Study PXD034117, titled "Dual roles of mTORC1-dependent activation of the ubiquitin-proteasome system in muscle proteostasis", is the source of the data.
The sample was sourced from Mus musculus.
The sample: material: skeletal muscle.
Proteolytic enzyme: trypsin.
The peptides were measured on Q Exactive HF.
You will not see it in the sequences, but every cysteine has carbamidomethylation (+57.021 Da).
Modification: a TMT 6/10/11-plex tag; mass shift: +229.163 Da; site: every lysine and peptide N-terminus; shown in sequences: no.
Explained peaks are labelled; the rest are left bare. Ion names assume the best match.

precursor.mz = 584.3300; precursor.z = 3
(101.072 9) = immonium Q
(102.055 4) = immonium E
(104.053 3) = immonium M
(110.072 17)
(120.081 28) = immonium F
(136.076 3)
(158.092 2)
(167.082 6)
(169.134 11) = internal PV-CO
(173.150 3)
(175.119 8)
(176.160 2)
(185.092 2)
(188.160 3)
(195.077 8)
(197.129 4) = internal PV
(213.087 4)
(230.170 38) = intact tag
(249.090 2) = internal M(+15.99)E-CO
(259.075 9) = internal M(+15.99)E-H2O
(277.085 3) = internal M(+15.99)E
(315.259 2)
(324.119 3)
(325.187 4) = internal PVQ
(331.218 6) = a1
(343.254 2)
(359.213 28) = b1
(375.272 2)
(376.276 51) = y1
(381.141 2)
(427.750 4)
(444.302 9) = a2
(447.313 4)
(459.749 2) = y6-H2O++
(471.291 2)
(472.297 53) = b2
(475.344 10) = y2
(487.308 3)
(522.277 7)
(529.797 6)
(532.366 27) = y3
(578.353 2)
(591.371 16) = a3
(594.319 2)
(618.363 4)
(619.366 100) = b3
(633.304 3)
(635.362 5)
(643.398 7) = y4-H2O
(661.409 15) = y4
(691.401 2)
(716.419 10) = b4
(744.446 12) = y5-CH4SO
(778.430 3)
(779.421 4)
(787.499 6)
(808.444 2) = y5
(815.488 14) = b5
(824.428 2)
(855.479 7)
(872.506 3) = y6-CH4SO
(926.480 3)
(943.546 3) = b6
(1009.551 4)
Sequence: ELFPVQM(+15.99)EGVK 0.90
Mods: oxidation on M7 | Elemental formula: C74[13C]8H133N15[15N]2O22S | Calculated monoisotopic mass: 1749.9741 Da | Precursor mass error: -3.4 ppm | Intensity explained: 77% | Bond coverage: 10 of 10 | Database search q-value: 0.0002 | Protein: Mitochondrial import receptor subunit TOM40 homolog (Tomm40, Q9QYA2) | Residues: 92-102 | Protein's organism: Mus musculus | Order not shown by the fragments: none